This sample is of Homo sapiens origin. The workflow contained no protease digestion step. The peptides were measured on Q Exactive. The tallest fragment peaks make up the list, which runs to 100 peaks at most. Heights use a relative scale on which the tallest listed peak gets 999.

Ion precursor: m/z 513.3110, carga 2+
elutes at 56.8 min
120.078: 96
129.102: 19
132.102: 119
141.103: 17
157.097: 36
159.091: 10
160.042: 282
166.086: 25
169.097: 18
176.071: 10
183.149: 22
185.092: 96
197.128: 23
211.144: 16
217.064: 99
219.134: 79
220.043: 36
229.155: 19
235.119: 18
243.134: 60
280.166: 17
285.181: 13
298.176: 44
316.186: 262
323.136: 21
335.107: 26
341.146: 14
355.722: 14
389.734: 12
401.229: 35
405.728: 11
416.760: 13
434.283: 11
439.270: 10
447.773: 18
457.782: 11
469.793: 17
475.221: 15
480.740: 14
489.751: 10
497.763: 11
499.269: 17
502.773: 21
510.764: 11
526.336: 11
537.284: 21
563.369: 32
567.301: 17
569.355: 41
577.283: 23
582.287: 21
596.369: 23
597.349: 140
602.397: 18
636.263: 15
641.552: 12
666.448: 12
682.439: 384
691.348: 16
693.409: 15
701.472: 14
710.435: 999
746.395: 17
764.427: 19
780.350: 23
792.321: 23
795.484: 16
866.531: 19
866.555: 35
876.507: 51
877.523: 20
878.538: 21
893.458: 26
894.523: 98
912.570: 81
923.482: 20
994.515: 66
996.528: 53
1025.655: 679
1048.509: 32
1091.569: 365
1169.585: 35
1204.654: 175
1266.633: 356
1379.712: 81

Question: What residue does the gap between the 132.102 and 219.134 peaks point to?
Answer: Between the peaks lies a gap of 87.032, matching serine (S), for which the residue mass is 87.032.

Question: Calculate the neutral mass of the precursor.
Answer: Take the m/z, subtract 1.00728, multiply what remains by 2, and you get 1024.607 Da.

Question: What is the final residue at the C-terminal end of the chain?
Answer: Leucine or isoleucine [L/I].

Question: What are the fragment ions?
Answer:
- 132.102: y1
- 219.134: y2
- 316.186: y3
- 878.538: y8
- 401.229: b3
- 597.349: b5
- 710.435: b6
- 355.722: b6^2+
- 894.523: b8
- 298.176: y3-H2O
- 693.409: b6-NH3
- 876.507: b8-H2O
- 569.355: a5
- 682.439: a6
- 563.369: PRPVL internal
- 120.078: immonium F

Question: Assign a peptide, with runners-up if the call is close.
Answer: FPRPVLPSL
Confidence: 99%